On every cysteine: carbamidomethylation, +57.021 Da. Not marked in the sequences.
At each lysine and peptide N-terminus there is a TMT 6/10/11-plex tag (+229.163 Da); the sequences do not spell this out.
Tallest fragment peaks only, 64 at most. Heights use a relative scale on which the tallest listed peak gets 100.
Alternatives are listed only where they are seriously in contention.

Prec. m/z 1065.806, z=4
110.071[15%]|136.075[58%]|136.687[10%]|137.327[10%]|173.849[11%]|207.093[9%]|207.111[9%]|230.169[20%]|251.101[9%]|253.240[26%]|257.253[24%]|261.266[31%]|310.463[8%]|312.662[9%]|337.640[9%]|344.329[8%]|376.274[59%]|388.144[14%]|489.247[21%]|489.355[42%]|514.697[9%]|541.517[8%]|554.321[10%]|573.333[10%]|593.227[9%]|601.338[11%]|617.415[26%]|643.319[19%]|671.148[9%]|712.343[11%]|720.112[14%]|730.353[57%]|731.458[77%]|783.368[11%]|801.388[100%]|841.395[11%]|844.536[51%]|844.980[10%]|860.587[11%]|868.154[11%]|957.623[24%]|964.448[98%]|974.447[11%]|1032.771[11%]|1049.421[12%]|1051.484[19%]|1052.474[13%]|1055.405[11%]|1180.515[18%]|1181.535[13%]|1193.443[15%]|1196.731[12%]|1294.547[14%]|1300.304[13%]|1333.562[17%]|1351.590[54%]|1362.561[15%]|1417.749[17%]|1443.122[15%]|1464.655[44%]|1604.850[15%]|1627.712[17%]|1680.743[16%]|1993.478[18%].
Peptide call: DSGPGSAYSEGGGLYALGLIHANHGGEITEYLLNQLK
Certainty: probable, 90%
Mods: only the fixed ones | Chemical formula: C184[13C]8H297N47[15N]2O60 | Intensity explained: 65% | Backbone bonds with an ion: 17 of 36 | Taxon: Mytilus galloprovincialis | Order not shown by the fragments: D1-G3, P4-G5, A16-Y31
Explained peaks: 376.274 (y1+), 489.355 (y2+), 617.415 (y3+), 731.458 (y4+), 844.536 (y5+), 957.623 (y6+), 489.247 (b3+), 643.319 (b5+), 730.353 (b6+), 801.388 (b7+), 964.448 (b8+), 1051.484 (b9+), 1180.515 (b10+), 1294.547 (b12+), 1351.590 (b13+), 1464.655 (b14+), 1627.712 (b15+), 844.980 (y13-H2O++), 712.343 (b6-H2O+), 783.368 (b7-H2O+), 1333.562 (b13-H2O+), 1680.743 (b16-H2O+), 251.101 (int(YS)), 110.071 (H immonium), 136.075 (Y immonium), 230.169 (whole tag)

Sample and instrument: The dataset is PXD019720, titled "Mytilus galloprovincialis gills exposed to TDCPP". Organism: Mytilus galloprovincialis. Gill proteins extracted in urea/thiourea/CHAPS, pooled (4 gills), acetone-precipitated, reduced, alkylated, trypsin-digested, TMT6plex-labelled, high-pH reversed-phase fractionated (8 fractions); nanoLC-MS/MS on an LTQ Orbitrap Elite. Sample details: run type: fraction series; material: gills; mixed conditions: control, solvent control (acetone) and TDCPP 10 µg/L at 7 and 28 days; extract: high pH reversed-phase peptide fraction; fraction: fraction 7. Proteins were digested with trypsin. Instrument for these spectra: LTQ Orbitrap Elite.